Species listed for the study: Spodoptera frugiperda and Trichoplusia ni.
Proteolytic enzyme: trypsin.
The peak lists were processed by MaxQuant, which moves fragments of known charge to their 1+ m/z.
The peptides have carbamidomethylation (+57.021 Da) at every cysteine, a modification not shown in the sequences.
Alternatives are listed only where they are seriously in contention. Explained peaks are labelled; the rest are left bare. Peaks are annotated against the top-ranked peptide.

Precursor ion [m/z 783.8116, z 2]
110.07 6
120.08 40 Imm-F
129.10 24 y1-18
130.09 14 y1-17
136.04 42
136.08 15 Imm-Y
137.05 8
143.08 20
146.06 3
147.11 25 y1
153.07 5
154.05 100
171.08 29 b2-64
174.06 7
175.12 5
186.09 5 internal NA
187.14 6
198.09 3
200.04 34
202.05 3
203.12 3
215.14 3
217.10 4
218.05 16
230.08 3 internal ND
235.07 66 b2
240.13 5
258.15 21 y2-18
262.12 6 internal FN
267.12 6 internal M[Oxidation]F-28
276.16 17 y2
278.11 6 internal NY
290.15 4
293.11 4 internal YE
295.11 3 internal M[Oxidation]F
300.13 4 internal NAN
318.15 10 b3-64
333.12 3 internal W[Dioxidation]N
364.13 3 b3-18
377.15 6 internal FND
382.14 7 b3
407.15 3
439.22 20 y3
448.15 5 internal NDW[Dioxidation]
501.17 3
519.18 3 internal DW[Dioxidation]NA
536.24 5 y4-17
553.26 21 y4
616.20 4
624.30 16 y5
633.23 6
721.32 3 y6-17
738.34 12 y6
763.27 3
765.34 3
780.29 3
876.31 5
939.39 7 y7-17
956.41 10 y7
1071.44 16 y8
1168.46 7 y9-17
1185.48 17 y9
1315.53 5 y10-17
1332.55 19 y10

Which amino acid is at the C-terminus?
K (lysine).

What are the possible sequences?
SM[Oxidation]FNDW[Dioxidation]NANYEK
Confidence in the match: fairly high

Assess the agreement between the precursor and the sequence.
m/z calculated: 783.8119. Resulting error: -0.4 ppm.

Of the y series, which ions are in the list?
y1, y2, y3, y4, y5, y6, y7, y8, y9 and y10.